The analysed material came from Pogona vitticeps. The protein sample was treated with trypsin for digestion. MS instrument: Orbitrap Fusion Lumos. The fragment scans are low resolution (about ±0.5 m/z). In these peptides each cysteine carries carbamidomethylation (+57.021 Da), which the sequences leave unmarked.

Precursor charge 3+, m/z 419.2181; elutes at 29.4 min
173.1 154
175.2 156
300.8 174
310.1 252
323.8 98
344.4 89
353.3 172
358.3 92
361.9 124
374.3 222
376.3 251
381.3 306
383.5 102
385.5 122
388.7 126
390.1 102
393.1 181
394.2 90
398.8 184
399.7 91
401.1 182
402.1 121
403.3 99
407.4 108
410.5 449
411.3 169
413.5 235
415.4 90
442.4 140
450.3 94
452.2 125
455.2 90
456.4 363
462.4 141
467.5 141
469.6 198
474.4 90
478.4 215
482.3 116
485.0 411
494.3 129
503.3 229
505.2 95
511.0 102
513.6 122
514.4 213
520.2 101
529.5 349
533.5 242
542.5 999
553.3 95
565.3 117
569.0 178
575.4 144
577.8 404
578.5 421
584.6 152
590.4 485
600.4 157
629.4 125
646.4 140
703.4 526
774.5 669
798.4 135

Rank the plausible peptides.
{"TADGHALSEARK": "99%"}

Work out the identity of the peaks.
{"173.1": "b2", "374.3": "y3", "413.5": "precursor-H2O^3", "456.4": "y8^2", "485.0": "y9^2", "503.3": "y4", "542.5": "y10^2", "553.3": "b6", "577.8": "y11^2", "590.4": "y5", "703.4": "y6", "774.5": "y7"}

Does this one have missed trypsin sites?
missed=1; after R11.

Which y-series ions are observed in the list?
y3, y4, y5, y6, y7, y8, y9, y10 and y11.

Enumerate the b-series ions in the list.
b2 and b6.

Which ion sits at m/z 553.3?
The peak at m/z 553.3 is b6: the first 6 residues (TADGHA), charge 1+.